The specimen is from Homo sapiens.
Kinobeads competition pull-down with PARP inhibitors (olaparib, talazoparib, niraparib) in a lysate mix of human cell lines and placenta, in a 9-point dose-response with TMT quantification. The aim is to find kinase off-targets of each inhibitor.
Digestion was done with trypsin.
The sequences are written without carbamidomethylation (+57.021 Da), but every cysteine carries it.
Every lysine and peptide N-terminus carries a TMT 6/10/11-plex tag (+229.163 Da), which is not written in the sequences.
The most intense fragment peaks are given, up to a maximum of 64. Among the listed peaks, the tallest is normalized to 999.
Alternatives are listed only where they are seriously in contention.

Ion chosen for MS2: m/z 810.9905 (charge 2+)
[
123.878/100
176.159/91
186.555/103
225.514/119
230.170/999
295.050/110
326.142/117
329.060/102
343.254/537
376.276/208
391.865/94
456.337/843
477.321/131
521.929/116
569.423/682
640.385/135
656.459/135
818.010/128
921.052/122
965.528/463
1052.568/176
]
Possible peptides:
- LLLSPNNYTK [confident]
Modified residues: only the fixed ones; Chemical formula: C69[13C]8H127N15[15N]2O20; Calculated mass: 1619.9652 Da; Matched intensity: 78%; Measured neutral mass: 1619.966 Da; Residues the ladder does not order: P5-N7
What each peak is:
230.170: cleaved tag
343.254: b(1)
376.276: y(1)
456.337: b(2)
477.321: y(2)
569.423: b(3)
640.385: y(3)
656.459: b(4)
965.528: y(6)
1052.568: y(7)